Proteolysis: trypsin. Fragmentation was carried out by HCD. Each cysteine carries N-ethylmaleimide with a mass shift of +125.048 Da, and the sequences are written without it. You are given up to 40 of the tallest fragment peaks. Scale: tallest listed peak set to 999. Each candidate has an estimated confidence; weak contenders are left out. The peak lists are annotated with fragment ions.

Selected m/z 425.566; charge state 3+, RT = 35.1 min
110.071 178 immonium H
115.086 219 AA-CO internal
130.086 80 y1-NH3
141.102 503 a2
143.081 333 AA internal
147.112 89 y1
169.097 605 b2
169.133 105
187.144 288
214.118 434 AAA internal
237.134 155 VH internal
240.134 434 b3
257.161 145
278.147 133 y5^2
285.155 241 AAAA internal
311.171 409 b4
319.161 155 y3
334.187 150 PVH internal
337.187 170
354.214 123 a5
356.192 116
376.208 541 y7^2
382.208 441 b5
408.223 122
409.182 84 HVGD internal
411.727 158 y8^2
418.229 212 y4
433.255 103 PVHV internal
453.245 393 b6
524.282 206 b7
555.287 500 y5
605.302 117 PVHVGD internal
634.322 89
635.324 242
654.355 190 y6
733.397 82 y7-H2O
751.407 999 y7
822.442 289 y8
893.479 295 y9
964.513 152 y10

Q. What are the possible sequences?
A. {"PAAAAAAPVHVGDK": "very strong"}

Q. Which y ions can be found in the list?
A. y1, y3, y4, y5, y6, y7, y8, y9 and y10.

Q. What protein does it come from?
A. BY PROTMAP: gi|647396479|emb|CDR38723.1| RHTO0S03e12574g1_1 [Rhodosporidium toruloides] (FGENESH: predicted gene_17.26, A0A0K3CRI7, Rhodotorula toruloides), residues 49 to 62.

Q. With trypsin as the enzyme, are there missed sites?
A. None present.

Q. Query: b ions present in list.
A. b2, b3, b4, b5, b6 and b7.